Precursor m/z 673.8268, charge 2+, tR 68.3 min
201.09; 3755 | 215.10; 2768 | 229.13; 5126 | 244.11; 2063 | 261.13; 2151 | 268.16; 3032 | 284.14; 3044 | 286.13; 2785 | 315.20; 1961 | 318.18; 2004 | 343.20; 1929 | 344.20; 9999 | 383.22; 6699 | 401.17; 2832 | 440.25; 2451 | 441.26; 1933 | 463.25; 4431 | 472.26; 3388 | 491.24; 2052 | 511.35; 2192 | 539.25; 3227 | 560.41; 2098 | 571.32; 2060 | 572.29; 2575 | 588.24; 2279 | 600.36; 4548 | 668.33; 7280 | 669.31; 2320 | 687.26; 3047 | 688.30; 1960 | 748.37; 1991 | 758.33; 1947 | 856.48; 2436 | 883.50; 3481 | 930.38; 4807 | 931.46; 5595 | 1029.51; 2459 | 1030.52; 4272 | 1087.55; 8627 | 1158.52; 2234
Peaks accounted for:
y3+ +EVA: 318.18
y9+: 856.48
b2+ +LD: 229.13
b3+ +D: 344.20
b4+ +F: 491.24
b5+ +P: 588.24
b6+ +V: 687.26
b7+ +A: 758.33
b9+ +DG: 930.38
b10+ +V: 1029.51
b11+ +E: 1158.52
y6-H2O+: 571.32
a2+: 201.09
a4+: 463.25
Sequence: LDDFPVADGVEVA (0.99)
Modified residues: none | Formula: C60H91N13O22 | Precursor error: -0.8 ppm | Backbone bonds with an ion: 9 of 12 | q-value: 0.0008 | Termini: one end was not made by the enzyme

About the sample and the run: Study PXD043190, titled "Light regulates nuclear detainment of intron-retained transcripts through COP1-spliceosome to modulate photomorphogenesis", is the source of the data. Organism of origin: Arabidopsis thaliana. The sample: genotype: DCS6 overexpression (YFP tag); treatment: immunoprecipitation bait DCS6 (YFP tag). The digestion used trypsin. Acquisition details: instrument Orbitrap Fusion, fragmentation HCD. Fragments were measured at unit resolution, so match them within 0.5 m/z.